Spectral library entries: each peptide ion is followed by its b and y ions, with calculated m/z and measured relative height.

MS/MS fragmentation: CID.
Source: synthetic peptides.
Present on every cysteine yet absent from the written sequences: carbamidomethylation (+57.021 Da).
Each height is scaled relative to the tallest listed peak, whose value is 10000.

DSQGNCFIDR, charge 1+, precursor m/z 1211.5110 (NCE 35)
881.3934;300 y7
922.3723;200 b8
1009.4520;100 y8
1037.3993;200 b9
1096.4840;10000 y9

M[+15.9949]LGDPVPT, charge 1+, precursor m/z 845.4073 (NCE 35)
413.2395;500 y4
433.1751;1100 b4
530.2279;100 b5
585.2878;100 y6
629.2963;10000 b6
726.3491;200 b7

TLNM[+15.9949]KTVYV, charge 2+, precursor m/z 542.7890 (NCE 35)
215.1390;1300 b2
281.1496;7598 y2
329.1819;300 b3
380.2180;400 y3
402.7178;600 b7++
435.7231;4500 y7++
476.2173;800 b4
481.2657;200 y4
484.2495;7300 b8++
492.2652;1200 y8++
604.3123;400 b5
609.3607;700 y5
705.3600;700 b6
756.3961;500 y6
804.4284;10000 b7
870.4390;5200 y7
967.4918;2100 b8

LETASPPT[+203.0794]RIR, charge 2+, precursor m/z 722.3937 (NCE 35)
243.1339;300 b2
288.2030;100 y2
344.1816;300 b3
444.3041;200 y3
471.7720;2100 y6++
502.2508;200 b5
515.2880;700 y7++
550.8066;300 y8++
599.3035;400 b6
601.3304;10000 y9++
665.8517;600 y10++
845.4839;300 y5
942.5367;1600 y6
1029.5687;400 y7
1100.6058;300 y8
1156.5845;200 b9
1201.6536;100 y9
1269.6685;700 b10

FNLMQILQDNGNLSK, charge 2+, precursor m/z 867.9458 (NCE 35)
262.1186;800 b2
347.2289;600 y3
375.2027;1600 b3
461.2718;500 y4
506.2432;700 b4
518.2933;1100 y5
615.3279;500 y11++
632.3362;2100 y6
634.3018;1600 b5
680.8481;400 y12++
737.3901;1100 y13++
747.3632;7300 y7
794.4116;200 y14++
860.4698;500 b7
875.4218;1801 y8
988.5058;10000 y9
1101.5898;3999 y10
1103.5554;1700 b9
1217.5983;400 b10
1229.6484;3000 y11
1274.6198;200 b11
1360.6890;1500 y12
1388.6627;400 b12
1473.7729;300 y13
1501.7468;1100 b13
1588.7788;300 b14

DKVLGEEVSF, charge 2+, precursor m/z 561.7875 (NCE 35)
166.0863;2100 y1
244.1292;700 b2
253.1183;5601 y2
343.1976;1300 b3
352.1867;900 y3
386.1978;100 b7++
435.7320;300 b8++
456.2816;9502 b4
479.2480;4399 b9++
481.2293;6602 y4
504.2740;300 y9++
513.3031;1300 b5
610.2719;700 y5
642.3457;10000 b6
667.2933;7100 y6
771.3883;1700 b7
780.3774;2500 y7
870.4567;7998 b8
879.4458;1300 y8
957.4888;6499 b9